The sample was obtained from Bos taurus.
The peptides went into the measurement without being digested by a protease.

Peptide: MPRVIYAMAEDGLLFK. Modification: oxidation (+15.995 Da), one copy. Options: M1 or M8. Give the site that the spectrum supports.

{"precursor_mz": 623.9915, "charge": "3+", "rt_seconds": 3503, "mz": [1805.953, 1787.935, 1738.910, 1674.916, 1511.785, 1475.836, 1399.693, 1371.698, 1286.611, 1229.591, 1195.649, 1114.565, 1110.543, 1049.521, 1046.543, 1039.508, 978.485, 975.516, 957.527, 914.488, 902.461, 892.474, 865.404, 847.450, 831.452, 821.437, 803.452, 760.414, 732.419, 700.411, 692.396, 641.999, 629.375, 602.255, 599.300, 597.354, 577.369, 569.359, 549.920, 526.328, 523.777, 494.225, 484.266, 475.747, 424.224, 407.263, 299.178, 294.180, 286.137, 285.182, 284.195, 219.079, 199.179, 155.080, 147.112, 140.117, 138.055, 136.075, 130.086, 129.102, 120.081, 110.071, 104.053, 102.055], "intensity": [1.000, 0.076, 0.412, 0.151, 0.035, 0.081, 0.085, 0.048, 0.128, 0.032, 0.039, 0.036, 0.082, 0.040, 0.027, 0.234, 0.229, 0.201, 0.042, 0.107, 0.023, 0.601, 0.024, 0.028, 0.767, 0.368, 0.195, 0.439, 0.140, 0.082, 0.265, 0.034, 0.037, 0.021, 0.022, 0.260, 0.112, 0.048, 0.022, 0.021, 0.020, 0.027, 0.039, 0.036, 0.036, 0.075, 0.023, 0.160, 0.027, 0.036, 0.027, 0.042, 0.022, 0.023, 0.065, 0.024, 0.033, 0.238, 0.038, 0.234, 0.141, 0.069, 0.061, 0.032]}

The modification is located at M8, i.e. MPRVIYAM[+15.9949]AEDGLLFK. Looking at b6 at 760.414, b7 at 831.452 and y15 at 1738.910, the match is with M8, not with M1.

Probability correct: 0.99
Peaks accounted for: y1 at 147.112; y2 at 294.180; y3 at 407.263; y5 at 577.369; y6 at 692.396; y7 at 821.437; y8 at 892.474; y9 at 1039.508; y10 at 1110.543; y15 at 1738.910; b4 at 484.266; b5 at 597.354; b5++ at 299.178; b6 at 760.414; b7 at 831.452; b8 at 978.485; b9 at 1049.521; y1-H2O at 129.102; y1-NH3 at 130.086; y9-CH4SO at 975.516; y10-CH4SO at 1046.543; y15-CH4SO at 1674.916; b8-CH4SO at 914.488; b10-CH4SO at 1114.565; b11-CH4SO at 1229.591; b12-CH4SO at 1286.611; b13-CH4SO at 1399.693; a5 at 569.359; a6 at 732.419; a7 at 803.452; AM[+15.9949] internal at 219.079; GLL internal at 284.195; DGL internal at 286.137; PRVIY internal at 629.375; PRVIYA internal at 700.411; E immonium at 102.055; M immonium at 104.053; F immonium at 120.081; Y immonium at 136.075